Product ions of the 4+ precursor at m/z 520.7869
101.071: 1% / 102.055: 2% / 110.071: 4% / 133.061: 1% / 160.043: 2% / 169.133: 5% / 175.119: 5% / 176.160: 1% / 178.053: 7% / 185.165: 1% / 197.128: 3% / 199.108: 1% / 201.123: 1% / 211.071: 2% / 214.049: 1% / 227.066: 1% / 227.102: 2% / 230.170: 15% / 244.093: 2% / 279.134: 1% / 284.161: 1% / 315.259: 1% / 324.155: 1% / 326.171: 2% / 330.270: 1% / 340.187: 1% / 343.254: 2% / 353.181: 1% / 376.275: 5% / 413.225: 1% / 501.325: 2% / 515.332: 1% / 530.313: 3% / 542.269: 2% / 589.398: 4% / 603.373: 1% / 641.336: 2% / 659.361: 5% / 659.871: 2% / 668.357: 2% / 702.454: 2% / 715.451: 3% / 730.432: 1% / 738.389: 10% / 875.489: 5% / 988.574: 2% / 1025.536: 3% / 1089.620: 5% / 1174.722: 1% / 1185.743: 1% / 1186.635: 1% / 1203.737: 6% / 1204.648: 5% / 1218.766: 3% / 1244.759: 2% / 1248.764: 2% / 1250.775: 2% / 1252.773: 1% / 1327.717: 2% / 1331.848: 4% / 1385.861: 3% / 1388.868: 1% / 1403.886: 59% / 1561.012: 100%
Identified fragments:
175.119 → y1 +R
413.225 → y3 +TH
542.269 → y4 +E
641.336 → y5 +V
738.389 → y6 +P
1025.536 → y9 +SSI
530.313 → b3 +DGK(tmt)
659.361 → b4 +E
102.055 → imm E
110.071 → imm H
230.170 → intact tag
Shortlist:
1) DGK(tmt)EVTPVSSIPVETHR (good)
Modifications: a TMT 6/10/11-plex tag on K3 | Elemental formula: C87[13C]4H151N24[15N]O30 | Bonds covered: 8 of 16 | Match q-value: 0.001 | Species: Homo sapiens

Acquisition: Derived from Homo sapiens. Recorded for this sample: material: esophageal biopsy; multiplexed: Barrett's esophagus, paired adjacent normal and non-Barrett's control biopsies. The protease here was trypsin. Analysis was carried out on Q Exactive HF-X. These are deconvoluted peaks, so an ion of higher charge, the precursor included, can appear at its 1+ m/z.